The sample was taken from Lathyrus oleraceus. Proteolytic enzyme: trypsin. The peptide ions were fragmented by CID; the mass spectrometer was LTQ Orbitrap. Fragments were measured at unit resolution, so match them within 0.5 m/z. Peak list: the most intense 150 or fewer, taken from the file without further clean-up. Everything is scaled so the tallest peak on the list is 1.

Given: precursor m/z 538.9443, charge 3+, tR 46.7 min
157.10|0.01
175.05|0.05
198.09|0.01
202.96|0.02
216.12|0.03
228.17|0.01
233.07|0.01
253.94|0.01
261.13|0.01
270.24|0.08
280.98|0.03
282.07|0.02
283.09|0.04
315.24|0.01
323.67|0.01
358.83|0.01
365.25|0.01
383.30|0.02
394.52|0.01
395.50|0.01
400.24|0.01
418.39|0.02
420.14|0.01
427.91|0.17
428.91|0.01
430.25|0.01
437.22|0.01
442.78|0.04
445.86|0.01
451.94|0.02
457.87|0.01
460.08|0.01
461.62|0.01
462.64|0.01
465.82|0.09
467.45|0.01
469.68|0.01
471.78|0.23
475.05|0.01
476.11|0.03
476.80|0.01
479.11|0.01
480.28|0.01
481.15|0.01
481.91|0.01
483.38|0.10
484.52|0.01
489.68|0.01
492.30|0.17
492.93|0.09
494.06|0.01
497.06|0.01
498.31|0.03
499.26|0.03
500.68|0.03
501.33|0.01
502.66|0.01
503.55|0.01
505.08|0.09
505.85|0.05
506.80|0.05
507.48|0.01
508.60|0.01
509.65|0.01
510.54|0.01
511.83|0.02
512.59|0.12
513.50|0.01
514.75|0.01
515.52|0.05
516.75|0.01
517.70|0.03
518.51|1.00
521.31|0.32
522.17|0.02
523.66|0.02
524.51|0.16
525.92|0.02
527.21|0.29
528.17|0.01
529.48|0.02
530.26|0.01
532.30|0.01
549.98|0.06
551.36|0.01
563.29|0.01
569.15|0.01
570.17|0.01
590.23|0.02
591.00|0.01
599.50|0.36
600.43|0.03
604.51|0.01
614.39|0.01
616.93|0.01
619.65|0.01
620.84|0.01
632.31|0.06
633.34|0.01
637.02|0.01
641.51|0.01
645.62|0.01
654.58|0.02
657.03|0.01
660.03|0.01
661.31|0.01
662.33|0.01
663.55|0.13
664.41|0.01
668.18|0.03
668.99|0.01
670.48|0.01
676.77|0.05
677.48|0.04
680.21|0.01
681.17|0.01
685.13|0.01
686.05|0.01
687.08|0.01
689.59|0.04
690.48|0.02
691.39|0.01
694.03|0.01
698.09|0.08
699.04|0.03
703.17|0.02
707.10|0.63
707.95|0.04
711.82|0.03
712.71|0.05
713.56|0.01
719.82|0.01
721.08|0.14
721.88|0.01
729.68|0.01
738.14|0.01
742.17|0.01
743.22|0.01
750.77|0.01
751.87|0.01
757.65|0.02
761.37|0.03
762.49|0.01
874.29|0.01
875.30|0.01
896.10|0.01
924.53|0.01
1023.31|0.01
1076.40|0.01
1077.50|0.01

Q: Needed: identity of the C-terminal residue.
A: It is arginine (R).

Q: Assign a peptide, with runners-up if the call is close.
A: TTSKVDETVDRAHR
Estimated confidence: confident, 99%

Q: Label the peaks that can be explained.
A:
707.10  y_12^2
599.50  y_10^2
521.31  y_4-H2O
471.78  y_12^3
427.91  y_7^2
492.30  y_8^2
721.08  b_13^2
663.55  y_11^2
483.38  y_8-H2O^2
465.82  y_12-H2O^3
270.24  y_4^2
549.98  y_9^2
632.31  b_6
761.37  b_7
522.17  y_4-H2O iso1
633.34  b_6 iso1
762.49  b_7 iso1

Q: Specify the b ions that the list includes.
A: b6, b7 and b13.

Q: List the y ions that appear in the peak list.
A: y4, y7, y8, y9, y10, y11 and y12.